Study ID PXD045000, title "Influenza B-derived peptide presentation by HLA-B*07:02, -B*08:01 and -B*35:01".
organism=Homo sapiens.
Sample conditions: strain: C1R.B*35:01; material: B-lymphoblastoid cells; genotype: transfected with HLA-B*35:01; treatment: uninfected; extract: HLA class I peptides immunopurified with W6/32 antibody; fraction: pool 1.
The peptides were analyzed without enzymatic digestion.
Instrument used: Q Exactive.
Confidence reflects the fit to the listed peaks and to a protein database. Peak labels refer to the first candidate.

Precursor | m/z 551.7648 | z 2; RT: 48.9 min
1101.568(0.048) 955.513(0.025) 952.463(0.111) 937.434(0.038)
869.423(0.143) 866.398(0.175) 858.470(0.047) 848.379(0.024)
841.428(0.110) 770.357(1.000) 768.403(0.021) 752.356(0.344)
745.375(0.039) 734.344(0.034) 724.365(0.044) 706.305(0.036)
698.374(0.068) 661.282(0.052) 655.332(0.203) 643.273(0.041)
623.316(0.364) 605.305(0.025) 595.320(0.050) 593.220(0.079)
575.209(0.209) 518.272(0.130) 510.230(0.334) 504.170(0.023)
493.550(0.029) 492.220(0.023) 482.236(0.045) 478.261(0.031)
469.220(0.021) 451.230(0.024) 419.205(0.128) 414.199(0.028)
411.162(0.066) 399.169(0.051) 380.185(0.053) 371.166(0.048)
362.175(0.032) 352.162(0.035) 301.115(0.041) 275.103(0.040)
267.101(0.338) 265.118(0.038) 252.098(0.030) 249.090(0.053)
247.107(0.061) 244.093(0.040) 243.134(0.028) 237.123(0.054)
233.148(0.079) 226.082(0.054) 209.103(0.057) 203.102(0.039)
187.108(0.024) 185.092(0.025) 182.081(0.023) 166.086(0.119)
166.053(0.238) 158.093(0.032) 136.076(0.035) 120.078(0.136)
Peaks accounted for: y1 = 166.086 | y2 = 237.123 | b2 = 209.103 | b4 = 411.162 | b5 = 510.230 | b6 = 623.316 | b7 = 752.356 | b8 = 866.398 | b9 = 937.434 | b9++ = 469.220 | b5-H2O = 492.220 | b6-H2O = 605.305 | b7-H2O = 734.344 | a5 = 482.236 | a6 = 595.320 | a7 = 724.365 | imm F = 120.078
Best hit: HASDVLENAF (99%)
Share of listed intensity explained: 32% | Backbone bonds with an ion: 7 of 9 | Species: Homo sapiens | Measured neutral mass: 1101.515 Da